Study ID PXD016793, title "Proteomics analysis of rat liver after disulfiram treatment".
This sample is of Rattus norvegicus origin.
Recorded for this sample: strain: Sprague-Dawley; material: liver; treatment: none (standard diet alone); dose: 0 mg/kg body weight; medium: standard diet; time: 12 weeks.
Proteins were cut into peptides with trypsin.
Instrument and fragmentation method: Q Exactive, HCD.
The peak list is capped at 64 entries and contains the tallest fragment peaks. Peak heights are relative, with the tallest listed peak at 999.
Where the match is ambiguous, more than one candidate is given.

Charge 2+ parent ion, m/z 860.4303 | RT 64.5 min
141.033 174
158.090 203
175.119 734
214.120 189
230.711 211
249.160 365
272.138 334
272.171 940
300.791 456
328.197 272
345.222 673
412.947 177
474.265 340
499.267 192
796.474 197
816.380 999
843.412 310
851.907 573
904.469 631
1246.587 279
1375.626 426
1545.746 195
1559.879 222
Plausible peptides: {"RDVQTTDTSIEELGR": 0.90}
Formula: C69H118N22O29 | Intensity explained: 64% | Cleavages seen: 6 of 14 | Precursor neutral mass: 1718.846 Da | Order not shown by the fragments: R1-D2, V3-Q4, T5-D7, T8-E11, L13-G14
Annotation:
175.119 → y1
345.222 → y3
474.265 → y4
904.469 → y8
272.138 → b2
499.267 → b4
816.380 → b7
1246.587 → b11
1375.626 → b12
1545.746 → b14
158.090 → y1-NH3
328.197 → y3-NH3
851.907 → prec-NH3²⁺